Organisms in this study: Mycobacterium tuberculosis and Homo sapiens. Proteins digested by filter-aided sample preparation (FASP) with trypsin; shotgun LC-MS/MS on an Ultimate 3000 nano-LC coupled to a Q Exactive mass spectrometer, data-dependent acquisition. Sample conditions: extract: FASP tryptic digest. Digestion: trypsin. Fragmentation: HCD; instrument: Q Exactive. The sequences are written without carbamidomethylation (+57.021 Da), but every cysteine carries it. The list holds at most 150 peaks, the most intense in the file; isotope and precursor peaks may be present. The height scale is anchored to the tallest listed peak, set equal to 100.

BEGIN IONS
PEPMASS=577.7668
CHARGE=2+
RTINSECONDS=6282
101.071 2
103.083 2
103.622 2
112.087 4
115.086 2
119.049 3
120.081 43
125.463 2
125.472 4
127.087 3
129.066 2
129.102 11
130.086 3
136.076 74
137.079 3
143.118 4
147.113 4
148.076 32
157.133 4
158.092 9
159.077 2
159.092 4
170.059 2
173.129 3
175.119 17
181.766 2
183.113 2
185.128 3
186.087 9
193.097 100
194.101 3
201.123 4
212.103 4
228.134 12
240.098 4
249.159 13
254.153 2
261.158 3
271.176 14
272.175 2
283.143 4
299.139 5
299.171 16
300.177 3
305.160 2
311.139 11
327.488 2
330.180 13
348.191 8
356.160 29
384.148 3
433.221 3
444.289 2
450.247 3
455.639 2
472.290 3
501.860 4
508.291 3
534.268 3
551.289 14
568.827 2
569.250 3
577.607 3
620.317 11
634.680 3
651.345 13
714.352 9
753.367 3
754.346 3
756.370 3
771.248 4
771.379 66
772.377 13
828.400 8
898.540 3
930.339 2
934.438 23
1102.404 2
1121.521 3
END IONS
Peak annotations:
175.12 y1 +R
450.25 y4 +GAF
551.29 y5 +T
714.35 y6 +Y
771.38 y7 +G
934.44 y8 +Y
384.15 b3 +GYY
158.09 y1-NH3
305.16 y2-NH3
433.22 y4-NH3
534.27 y5-NH3
753.37 y7-H2O
754.35 y7-NH3
193.10 a2
356.16 a3
569.25 precursor-NH3²⁺
101.07 internal GA-CO
129.07 internal GA
159.08 internal TG
112.09 imm. R-NH3
120.08 imm. F
136.08 imm. Y
137.08 imm. Y+i
194.10 a2+i
772.38 y7+i
Top candidate: GYYGYTGAFR, 99%
Modifications: none
Molecular formula: C55H71N13O15
Calculated mass: 1153.5193 Da
Precursor mass error: -0.2 ppm
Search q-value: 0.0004
Protein match: Serotransferrin (TF, P02787)
Position in protein: 532-541
Organism: Homo sapiens
Precursor neutral mass: 1153.519 Da
Order taken from the database: G1-Y2, G7-F9